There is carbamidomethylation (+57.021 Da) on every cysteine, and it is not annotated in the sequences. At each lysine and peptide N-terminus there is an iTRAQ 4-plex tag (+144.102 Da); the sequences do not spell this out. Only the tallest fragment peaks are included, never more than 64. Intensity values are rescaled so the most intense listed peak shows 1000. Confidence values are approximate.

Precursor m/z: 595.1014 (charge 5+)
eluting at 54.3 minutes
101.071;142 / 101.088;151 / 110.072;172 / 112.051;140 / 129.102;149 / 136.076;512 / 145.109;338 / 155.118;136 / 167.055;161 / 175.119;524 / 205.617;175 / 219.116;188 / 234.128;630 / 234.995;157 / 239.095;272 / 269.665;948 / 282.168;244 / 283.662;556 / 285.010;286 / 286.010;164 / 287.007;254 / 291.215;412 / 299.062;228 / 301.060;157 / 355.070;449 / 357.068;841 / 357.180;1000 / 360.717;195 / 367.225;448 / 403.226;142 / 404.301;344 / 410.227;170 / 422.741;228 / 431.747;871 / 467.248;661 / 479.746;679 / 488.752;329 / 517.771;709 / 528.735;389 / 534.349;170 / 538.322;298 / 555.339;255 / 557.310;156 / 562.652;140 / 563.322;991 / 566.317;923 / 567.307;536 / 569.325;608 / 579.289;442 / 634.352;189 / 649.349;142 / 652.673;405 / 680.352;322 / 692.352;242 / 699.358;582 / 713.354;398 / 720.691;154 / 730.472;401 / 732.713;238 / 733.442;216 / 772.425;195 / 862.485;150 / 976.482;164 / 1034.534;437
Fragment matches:
y1: 175.12
y3: 534.35
y5: 733.44
y5++: 367.23
y6: 862.49
y6++: 431.75
y8: 1034.53
y8++: 517.77
y9++: 567.31
y11++: 692.35
y15+++: 652.67
y17+++: 720.69
b1: 282.17
b2: 410.23
b2++: 205.62
b3: 467.25
b3++: 234.13
b4: 566.32
b4++: 283.66
b5: 713.35
b5++: 357.18
y6-H2O++: 422.74
b9-NH3++: 528.74
a4: 538.32
imm. Q: 101.07
imm. H: 110.07
imm. Y: 136.08
tag ion: 145.11
Best hit: HQGVM[+15.9949]VGM[+15.9949]GQKDSYVGDEAQSKR (secure, 99%)
Mods: oxidation on M5 and oxidation on M8
Elemental formula: C115[13C]9H203N36[15N]3O41S2
Mass error: +1.8 ppm
Matched intensity: 50%
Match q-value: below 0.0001
Precursor neutral mass: 2970.471 Da
Residues the ladder does not order: G7-M8, G9-D12, S13-Y14, G16-D17, A19-Q20, S21-K22

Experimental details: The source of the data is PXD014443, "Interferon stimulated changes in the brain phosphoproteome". The biological source of the sample is Mus musculus. Urea/thiourea lysis, reduction/alkylation, trypsin digestion, 4-plex iTRAQ labelling, phosphopeptide enrichment into single, multi and non-phosphorylated pools, offline HILIC fractionation (10 fractions), DDA on Q Exactive Plus. Sample details: material: primary astrocytes; extract: singly phosphorylated peptides; fraction: 2. The peptides result from digestion with trypsin.